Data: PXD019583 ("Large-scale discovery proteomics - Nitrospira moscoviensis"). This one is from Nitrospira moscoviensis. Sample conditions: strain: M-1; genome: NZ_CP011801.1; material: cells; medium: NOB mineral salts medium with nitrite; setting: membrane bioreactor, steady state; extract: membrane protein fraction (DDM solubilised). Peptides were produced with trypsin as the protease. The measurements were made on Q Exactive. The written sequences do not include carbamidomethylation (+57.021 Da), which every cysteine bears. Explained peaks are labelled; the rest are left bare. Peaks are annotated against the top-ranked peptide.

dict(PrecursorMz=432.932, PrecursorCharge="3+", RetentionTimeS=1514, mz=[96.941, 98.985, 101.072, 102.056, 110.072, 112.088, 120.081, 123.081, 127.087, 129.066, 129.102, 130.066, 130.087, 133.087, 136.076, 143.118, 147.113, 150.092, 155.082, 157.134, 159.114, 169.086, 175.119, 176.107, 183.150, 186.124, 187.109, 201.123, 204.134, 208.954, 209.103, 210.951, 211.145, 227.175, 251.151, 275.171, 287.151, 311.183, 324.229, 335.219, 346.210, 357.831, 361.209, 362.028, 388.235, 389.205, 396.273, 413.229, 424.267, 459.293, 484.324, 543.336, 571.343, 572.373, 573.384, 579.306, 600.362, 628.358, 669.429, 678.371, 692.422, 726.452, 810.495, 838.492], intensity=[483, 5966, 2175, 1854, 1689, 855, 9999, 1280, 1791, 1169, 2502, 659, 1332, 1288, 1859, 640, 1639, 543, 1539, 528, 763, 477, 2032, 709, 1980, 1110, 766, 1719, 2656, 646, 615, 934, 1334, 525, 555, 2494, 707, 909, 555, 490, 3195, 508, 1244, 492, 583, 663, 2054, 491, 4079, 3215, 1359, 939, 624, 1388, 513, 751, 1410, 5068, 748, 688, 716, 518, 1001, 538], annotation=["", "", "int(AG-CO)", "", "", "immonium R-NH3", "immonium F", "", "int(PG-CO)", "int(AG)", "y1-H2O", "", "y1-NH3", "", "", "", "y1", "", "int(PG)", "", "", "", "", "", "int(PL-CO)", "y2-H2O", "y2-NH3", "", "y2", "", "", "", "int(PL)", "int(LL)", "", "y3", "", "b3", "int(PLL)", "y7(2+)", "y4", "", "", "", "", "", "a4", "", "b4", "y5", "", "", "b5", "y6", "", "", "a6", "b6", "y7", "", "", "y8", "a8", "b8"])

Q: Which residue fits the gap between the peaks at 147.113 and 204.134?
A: Gap of 57.021 observed, consistent with residue mass 57.021 for glycine (G).

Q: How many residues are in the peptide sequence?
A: Length: 13 residues.

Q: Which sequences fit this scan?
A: {"RPGLFGPLLAAGK": "firm, 99%"}

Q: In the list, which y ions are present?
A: y1, y2, y3, y4, y5, y6, y7 and y8.

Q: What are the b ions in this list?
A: b3, b4, b5, b6 and b8.

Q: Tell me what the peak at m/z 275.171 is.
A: The peak at m/z 275.171 is assigned to y3, which represents the last 3 residues (AGK), charge 1+.